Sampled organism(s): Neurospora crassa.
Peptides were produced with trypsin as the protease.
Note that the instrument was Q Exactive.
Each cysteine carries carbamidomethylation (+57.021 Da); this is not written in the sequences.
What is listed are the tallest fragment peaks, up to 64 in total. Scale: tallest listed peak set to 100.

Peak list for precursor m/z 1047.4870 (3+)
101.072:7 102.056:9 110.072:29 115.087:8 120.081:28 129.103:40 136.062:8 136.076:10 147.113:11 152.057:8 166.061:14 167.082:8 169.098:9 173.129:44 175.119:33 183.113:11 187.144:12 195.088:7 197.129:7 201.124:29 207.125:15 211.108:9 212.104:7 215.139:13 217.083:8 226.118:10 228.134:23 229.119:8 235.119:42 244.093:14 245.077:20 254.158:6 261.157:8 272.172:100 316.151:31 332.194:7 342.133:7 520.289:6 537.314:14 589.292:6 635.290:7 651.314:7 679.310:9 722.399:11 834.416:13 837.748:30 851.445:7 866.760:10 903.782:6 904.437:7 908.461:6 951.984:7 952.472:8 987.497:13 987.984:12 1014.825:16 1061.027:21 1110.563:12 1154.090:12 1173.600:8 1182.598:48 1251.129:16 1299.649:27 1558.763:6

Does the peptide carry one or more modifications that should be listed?
Modified: yes (phosphorylation on S26).

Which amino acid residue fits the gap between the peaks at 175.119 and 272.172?
The two peaks differ by 97.053; this matches proline (P), residue mass 97.053.

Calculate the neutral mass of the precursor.
M = (m/z − 1.00728) × 3 = 3139.439 Da.

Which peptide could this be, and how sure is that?
SLDEPHGSVFASTRPYFSNVENAPVS(ph)PR
Confidence: 0.99

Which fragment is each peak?
175.12 → y(1)
272.17 → y(2)
635.29 → y(5)
201.12 → b(2)
316.15 → b(3)
679.31 → b(6)
537.31 → y(5)-H3PO4
722.40 → y(7)-H3PO4
851.45 → y(8)-H3PO4
1558.76 → y(14)-H3PO4
908.46 → y(16)-H3PO4++
951.98 → y(17)-H3PO4++
987.50 → y(18)-H3PO4++
1061.03 → y(19)-H3PO4++
1110.56 → y(20)-H3PO4++
1154.09 → y(21)-H3PO4++
1182.60 → y(22)-H3PO4++
1251.13 → y(23)-H3PO4++
1299.65 → y(24)-H3PO4++
183.11 → b(2)-H2O
173.13 → a(2)
651.31 → a(6)
1014.83 → prec-H3PO4+++
169.10 → int AP
195.09 → int HG
197.13 → int PV
207.13 → int PH-CO
217.08 → int DE-CO
229.12 → int LD
235.12 → int PH
244.09 → int EN
245.08 → int DE
342.13 → int DEP
102.06 → imm E
110.07 → imm H
120.08 → imm F
136.08 → imm Y

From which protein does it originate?
HSF-type DNA-binding domain-containing protein (hsf-2, Q7RV23), residues 355 to 382.

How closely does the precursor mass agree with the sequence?
Against the calculated m/z of 1047.4873, the error is -0.3 ppm.